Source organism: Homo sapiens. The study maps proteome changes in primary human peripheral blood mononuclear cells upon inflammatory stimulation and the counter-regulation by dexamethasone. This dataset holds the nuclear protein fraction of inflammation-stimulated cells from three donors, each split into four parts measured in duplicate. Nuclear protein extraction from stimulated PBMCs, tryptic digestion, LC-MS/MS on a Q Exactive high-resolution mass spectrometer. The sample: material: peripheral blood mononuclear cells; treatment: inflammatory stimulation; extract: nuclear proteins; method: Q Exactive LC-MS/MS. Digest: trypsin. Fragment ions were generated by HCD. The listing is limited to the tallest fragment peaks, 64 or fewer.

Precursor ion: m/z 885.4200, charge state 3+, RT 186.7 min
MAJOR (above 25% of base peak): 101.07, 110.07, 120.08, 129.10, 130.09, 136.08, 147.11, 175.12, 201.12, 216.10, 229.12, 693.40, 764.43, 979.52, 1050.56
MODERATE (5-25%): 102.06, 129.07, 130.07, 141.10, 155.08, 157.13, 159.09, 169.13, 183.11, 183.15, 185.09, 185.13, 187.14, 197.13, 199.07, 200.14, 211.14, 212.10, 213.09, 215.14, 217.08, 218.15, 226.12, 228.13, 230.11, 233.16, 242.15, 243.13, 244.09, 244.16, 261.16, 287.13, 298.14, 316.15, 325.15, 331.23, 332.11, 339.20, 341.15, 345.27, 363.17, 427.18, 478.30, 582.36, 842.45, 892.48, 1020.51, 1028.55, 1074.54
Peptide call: DISEDQSSAEQTQ(+0.98)ALASQASQFLAK
Probability: 40%
Next best: DISEDQSSAEQ(+0.98)TQALASQASQFLAK [25%]; DISEDQ(+0.98)SSAEQTQALASQASQFLAK [20%]; none of these [15%]
Same sequence; the site is what is uncertain.
Precursor neutral mass: 2653.238 Da
Fragment matches under the best match: a2 201.12; y1-H2O 129.10; imm F 120.08; b2 229.12; imm Q 101.07; y9 979.52; y10 1050.56; y1 147.11; y7 764.43; y6 693.40; y1-NH3 130.09; int SED 332.11; y2 218.15; y4 478.30; imm E 102.06; b3 316.15; y3 331.23; int ASQ 287.13; y2-H2O 200.14; int SQF 363.17; b4-H2O 427.18; y8 892.48; b3-H2O 298.14